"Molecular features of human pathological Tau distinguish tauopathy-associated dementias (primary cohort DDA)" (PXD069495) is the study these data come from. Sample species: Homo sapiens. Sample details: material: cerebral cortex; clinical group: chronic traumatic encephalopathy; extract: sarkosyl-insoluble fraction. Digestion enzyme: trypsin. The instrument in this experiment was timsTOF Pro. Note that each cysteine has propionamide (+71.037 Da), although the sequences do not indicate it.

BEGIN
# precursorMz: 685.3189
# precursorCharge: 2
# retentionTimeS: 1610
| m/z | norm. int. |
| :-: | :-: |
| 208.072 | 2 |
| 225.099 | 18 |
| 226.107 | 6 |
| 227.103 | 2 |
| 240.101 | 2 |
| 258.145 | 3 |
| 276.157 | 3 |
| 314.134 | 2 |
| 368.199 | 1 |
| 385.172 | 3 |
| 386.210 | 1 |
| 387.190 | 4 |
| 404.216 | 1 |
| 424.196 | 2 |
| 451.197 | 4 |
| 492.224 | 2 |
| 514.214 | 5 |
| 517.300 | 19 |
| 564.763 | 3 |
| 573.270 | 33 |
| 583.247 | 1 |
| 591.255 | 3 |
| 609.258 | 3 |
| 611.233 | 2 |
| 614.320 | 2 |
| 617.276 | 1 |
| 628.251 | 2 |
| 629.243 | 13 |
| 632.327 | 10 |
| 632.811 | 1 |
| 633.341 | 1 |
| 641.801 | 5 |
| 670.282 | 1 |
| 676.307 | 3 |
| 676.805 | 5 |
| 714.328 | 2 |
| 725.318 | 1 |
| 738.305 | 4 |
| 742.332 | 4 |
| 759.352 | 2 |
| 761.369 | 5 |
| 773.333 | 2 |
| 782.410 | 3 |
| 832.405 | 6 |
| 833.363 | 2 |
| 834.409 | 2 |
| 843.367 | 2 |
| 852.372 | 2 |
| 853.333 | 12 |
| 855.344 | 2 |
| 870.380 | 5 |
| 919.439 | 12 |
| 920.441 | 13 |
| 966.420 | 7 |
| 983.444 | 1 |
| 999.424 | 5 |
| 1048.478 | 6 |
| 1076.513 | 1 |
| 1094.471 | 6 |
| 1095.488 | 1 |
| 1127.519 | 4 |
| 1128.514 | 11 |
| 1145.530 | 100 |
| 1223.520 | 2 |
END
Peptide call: SHPESAEDLQEK, 99%
Modified residues: none; Chemical formula: C56H88N16O24; Theoretical neutral mass: 1368.6157 Da; Mass error: +5.5 ppm; Matched intensity: 83%; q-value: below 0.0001; From protein: Spectrin alpha chain, non-erythrocytic 1 (SPTAN1, Q13813); Residues: 1302-1313; Organism: Homo sapiens
Matched peaks:
y2: 276.157
y3: 404.216
y4: 517.300
y5: 632.327
y6: 761.369
y7: 832.405
y8: 919.439
y9: 1048.478
y10: 1145.530
y10^2+: 573.270
y11^2+: 641.801
b2: 225.099
b4: 451.197
b6: 609.258
b7: 738.305
b8: 853.333
b9: 966.420
b10: 1094.471
b11: 1223.520
y2-H2O: 258.145
y3-NH3: 387.190
y5-H2O: 614.320
y10-H2O: 1127.519
y10-NH3: 1128.514
y10-NH3^2+: 564.763
b6-H2O: 591.255
prec-H2O^2+: 676.307
prec-NH3^2+: 676.805
int. PE: 227.103
int. PES: 314.134
int. PESA: 385.172
int. PESAE: 514.214
int. PESAED: 629.243
y8 13C: 920.441